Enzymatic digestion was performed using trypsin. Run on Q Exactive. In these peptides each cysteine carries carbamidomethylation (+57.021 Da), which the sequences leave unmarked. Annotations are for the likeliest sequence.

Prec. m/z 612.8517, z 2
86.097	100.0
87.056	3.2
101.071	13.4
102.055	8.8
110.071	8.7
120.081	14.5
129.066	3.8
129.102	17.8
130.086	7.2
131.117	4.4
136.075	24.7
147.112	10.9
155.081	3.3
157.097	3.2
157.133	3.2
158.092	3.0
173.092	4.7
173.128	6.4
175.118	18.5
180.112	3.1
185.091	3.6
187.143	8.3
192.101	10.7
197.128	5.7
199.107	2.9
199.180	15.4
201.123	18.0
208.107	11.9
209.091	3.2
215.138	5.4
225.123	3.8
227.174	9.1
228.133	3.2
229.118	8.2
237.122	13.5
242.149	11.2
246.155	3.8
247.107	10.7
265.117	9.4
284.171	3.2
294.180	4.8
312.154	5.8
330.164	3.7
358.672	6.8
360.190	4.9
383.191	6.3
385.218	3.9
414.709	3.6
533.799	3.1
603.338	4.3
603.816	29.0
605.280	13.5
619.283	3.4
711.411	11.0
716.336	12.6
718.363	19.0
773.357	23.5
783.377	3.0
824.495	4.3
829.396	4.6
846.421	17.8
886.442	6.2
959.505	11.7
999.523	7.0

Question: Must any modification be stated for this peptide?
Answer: Nope.

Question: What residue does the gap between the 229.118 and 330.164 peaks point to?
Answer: They sit 101.046 apart, and that matches threonine (T) (residue mass 101.048).

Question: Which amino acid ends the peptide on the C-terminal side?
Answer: K (lysine).

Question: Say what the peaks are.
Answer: 147.11 -> y1+ +K, 284.17 -> y2+ +H, 385.22 -> y3+ +T, 711.41 -> y7+, 824.50 -> y8+ +I, 229.12 -> b2+ +DI, 330.16 -> b3+ +T, 129.10 -> y1-H2O+, 130.09 -> y1-NH3+, 312.15 -> b3-H2O+, 383.19 -> b4-H2O+, 201.12 -> a2+, 228.13 -> int GAV, 242.15 -> int AIG, 86.10 -> immonium L/I, 110.07 -> immonium H

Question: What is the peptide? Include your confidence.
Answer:
1) DITAIGAVVTHK	0.99
Likely interfering peptide: YTLQINNMAR, 2+, precursor 612.31. Ions: 175.12 -> y1+, 246.16 -> y2+, 265.12 -> b2+, 605.28 -> y5+, 718.36 -> y6+, 846.42 -> y7+, 959.51 -> y8+